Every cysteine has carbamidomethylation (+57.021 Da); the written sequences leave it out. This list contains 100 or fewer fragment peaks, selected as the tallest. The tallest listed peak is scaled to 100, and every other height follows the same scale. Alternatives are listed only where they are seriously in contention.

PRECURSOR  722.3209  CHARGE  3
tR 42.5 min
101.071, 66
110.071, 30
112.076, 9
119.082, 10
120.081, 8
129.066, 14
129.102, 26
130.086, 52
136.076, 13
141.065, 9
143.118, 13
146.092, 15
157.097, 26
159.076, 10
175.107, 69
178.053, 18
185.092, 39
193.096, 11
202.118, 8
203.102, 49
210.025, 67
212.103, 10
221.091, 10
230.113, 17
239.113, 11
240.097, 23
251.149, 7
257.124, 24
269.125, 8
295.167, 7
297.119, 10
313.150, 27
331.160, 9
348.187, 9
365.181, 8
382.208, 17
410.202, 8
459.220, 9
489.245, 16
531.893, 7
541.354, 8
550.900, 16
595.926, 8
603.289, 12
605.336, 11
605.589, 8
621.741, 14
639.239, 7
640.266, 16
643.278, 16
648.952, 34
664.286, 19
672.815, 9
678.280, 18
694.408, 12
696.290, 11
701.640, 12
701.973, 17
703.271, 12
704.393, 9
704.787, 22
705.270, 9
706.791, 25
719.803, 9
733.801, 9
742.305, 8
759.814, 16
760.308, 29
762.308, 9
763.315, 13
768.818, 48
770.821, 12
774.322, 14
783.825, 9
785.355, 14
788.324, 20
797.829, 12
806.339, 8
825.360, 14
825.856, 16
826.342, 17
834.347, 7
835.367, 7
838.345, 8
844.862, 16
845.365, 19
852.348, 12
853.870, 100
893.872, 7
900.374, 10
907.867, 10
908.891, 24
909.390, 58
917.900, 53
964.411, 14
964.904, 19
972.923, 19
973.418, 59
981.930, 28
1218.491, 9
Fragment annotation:
m/z 295.167: y2+ +YL
m/z 489.245: y4+ +HG
m/z 603.289: y6+ +GG
m/z 763.315: y7+ +C
m/z 834.347: y8+ +A
m/z 640.266: y11++ +CRE
m/z 704.787: y12++ +E
m/z 768.818: y13++ +Q
m/z 825.360: y14++ +I
m/z 853.870: y15++ +G
m/z 917.900: y16++ +Q
m/z 981.930: y17++ +Q
m/z 203.102: b2+ +TT
m/z 331.160: b3+ +Q
m/z 459.220: b4+ +Q
m/z 759.814: y13-H2O++
m/z 760.308: y13-NH3++
m/z 844.862: y15-H2O++
m/z 845.365: y15-NH3++
m/z 908.891: y16-H2O++
m/z 909.390: y16-NH3++
m/z 972.923: y17-H2O++
m/z 973.418: y17-NH3++
m/z 185.092: b2-H2O+
m/z 313.150: b3-H2O+
m/z 175.107: a2+
m/z 193.096: internal GY-CO
m/z 202.118: internal TQ-CO
m/z 212.103: internal TQ-H2O
m/z 221.091: internal GY
m/z 230.113: internal TQ
m/z 257.124: internal QQ
m/z 101.071: imm Q
m/z 110.071: imm H
m/z 136.076: imm Y
m/z 825.856: y14++ 13C
Plausible peptides:
* TTQQGIQECREACGGHGYL - very high, 99%
Modifications: only the fixed ones; Elemental formula: C87H137N29O32S2; Backbone bonds with an ion: 12 of 18; Protein's organism: Homo sapiens; Order taken from the database: C9-E11, H16-G17, Y18-L19

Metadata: Source organism: Homo sapiens. Recorded for this sample: material: prefrontal cortex, sarkosyl-insoluble filament extract; clinical group: FTLD-TDP type C; extract: sarkosyl-insoluble, chymotrypsin digest; fraction: 2. Enzyme: chymotrypsin. Instrument: Q Exactive Plus; fragmentation: HCD.